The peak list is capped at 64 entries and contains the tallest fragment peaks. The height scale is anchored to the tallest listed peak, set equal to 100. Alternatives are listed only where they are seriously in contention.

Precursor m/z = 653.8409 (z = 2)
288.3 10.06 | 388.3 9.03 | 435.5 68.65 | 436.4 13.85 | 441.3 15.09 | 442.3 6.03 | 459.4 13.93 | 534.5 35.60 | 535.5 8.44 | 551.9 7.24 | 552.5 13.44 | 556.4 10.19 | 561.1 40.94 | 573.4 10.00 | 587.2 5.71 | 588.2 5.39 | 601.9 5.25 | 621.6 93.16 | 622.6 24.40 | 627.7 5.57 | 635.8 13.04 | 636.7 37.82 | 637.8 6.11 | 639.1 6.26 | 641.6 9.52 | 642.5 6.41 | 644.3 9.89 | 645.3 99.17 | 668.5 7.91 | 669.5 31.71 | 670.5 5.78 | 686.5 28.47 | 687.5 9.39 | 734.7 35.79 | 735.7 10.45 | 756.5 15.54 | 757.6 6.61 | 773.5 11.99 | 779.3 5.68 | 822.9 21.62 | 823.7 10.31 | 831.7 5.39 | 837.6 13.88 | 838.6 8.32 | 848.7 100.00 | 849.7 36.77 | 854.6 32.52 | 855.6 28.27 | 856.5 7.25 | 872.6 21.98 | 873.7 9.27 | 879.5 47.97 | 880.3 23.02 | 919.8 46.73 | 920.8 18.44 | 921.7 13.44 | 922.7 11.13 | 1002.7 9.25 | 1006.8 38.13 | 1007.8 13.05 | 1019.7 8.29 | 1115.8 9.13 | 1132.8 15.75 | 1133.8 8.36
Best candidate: DANSANLSVFLR - secure
Precursor error: -0.4 ppm
Intensity explained: 75%
Bond coverage: 10 of 11
Precursor neutral mass: 1305.667 Da
Peak annotations:
m/z 288.3: y2
m/z 388.3: b4
m/z 435.5: y3
m/z 436.4: y3 M+1
m/z 441.3: b5-H2O
m/z 459.4: b5
m/z 534.5: y4
m/z 535.5: y4 M+1
m/z 556.4: b6-NH3
m/z 561.1: y10^2
m/z 573.4: b6
m/z 621.6: y5
m/z 622.6: y5 M+1
m/z 645.3: p-H2O^2
m/z 668.5: b7-H2O
m/z 669.5: b7-NH3
m/z 670.5: b7-NH3 M+1
m/z 686.5: b7
m/z 687.5: b7 M+1
m/z 734.7: y6
m/z 735.7: y6 M+1
m/z 756.5: b8-NH3
m/z 757.6: b8-NH3 M+1
m/z 773.5: b8
m/z 831.7: y7-NH3
m/z 848.7: y7
m/z 849.7: y7 M+1
m/z 854.6: b9-H2O
m/z 872.6: b9
m/z 873.7: b9 M+1
m/z 919.8: y8
m/z 920.8: y8 M+1
m/z 1002.7: b10-NH3
m/z 1006.8: y9
m/z 1007.8: y9 M+1
m/z 1019.7: b10
m/z 1115.8: b11-NH3
m/z 1132.8: b11
m/z 1133.8: b11 M+1

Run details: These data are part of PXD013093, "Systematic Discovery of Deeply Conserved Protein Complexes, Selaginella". Sample from Selaginella moellendorffii. Sample details: run type: fraction series; material: green tissue; extract: native protein extract, size exclusion chromatography; fraction: SEC fraction 26. The proteins had been digested by trypsin. Mass spectrometer used: Orbitrap Fusion Lumos. Fragment masses are of low resolution, good to about 0.5 m/z.